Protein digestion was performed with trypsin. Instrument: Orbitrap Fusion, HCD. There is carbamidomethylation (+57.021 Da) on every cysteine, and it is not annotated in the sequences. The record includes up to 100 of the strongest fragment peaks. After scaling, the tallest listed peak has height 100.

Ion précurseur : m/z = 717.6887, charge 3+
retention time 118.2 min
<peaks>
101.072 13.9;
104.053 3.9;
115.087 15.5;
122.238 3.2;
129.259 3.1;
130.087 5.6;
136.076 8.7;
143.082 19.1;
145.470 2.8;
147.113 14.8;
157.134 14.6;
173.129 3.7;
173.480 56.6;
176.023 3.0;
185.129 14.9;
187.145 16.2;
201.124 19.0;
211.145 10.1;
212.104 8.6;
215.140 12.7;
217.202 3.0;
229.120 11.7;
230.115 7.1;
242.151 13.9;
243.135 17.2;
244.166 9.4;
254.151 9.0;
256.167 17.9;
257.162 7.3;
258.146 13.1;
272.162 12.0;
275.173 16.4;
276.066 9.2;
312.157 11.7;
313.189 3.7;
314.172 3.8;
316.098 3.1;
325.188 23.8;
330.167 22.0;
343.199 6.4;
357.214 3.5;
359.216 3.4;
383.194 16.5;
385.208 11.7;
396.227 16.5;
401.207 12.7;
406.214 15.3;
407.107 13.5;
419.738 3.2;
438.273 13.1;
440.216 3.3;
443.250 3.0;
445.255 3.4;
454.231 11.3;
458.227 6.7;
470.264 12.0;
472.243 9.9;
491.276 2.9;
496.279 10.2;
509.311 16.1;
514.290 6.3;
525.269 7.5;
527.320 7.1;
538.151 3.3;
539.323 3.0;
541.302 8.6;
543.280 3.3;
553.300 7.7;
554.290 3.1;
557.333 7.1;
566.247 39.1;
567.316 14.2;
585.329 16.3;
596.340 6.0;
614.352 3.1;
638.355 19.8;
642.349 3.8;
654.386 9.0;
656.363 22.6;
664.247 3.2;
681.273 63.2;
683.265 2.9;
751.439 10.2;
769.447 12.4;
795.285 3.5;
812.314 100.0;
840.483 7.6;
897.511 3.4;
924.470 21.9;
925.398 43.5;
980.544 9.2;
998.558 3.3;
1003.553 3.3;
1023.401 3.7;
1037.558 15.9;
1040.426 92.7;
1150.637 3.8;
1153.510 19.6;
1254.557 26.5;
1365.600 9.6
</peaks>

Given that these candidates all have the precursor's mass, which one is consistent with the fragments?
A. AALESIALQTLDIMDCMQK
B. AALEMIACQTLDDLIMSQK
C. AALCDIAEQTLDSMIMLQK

It's A: AALESIALQTLDIMDCMQK.

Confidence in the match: 0.99
Assigned peaks: y1 at 147.113; y2 at 275.173; y3 at 406.214; y4 at 566.247; y5 at 681.273; y6 at 812.314; y7 at 925.398; y8 at 1040.426; y9 at 1153.510; y10 at 1254.557; b2 at 143.082; b3 at 256.167; b4 at 385.208; b5 at 472.243; b6 at 585.329; b7 at 656.363; b8 at 769.447; b9 at 897.511; b10 at 998.558; y1-NH3 at 130.087; y2-H2O at 257.162; y2-NH3 at 258.146; y5-NH3 at 664.247; y6-NH3 at 795.285; y8-NH3 at 1023.401; y11-NH3 at 1365.600; b5-H2O at 454.231; b6-H2O at 567.316; b7-H2O at 638.355; b8-H2O at 751.439; b10-H2O at 980.544; a2 at 115.087; a4 at 357.214; a6 at 557.333; internal AL-CO at 157.134; internal SI-CO at 173.129; internal AL at 185.129; internal TL-CO at 187.145; internal SI at 201.124; internal QT-H2O at 212.104; internal TL at 215.140; internal LD at 229.120; internal QT at 230.115; internal LQ at 242.151; internal LE at 243.135; internal SIA-H2O at 254.151; internal SIA at 272.162; internal DC at 276.066; internal LES-H2O at 312.157; internal ALQ at 313.189; internal ALE at 314.172; internal LQT-H2O at 325.188; internal LES at 330.167; internal LQT at 343.199; internal ALES at 401.207; internal MDC at 407.107; internal LESI at 443.250; internal QTLD at 458.227; internal MDCM at 538.151; Imm-Q at 101.072; Imm-M at 104.053